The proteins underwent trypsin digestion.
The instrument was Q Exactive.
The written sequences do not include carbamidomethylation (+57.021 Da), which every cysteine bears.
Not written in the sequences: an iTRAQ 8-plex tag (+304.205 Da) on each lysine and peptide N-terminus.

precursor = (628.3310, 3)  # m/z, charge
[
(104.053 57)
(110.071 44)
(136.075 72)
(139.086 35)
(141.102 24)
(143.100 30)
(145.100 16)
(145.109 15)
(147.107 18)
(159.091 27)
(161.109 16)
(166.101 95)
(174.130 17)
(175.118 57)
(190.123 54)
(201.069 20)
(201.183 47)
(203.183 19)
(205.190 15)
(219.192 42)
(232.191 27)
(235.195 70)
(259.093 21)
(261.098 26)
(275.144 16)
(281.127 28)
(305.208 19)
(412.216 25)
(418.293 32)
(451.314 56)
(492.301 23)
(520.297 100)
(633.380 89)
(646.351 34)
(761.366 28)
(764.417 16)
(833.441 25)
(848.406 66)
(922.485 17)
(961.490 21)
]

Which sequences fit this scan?
1. SGAIMSALSDTEIQR | 99%

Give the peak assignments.
104.053 imm. M
175.118 y(1)
305.208 cleaved tag
492.301 a(3)
520.297 b(3)
633.380 b(4)
646.351 y(5)
761.366 y(6)
764.417 b(5)
833.441 b(6)-H2O
848.406 y(7)
922.485 b(7)
961.490 y(8)

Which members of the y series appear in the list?
y1, y5, y6, y7 and y8.

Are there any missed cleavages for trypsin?
Missed cleavages: none.

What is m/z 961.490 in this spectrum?
The m/z 961.490 peak is y(8), meaning the last 8 residues (LSDTEIQR), charge 1+.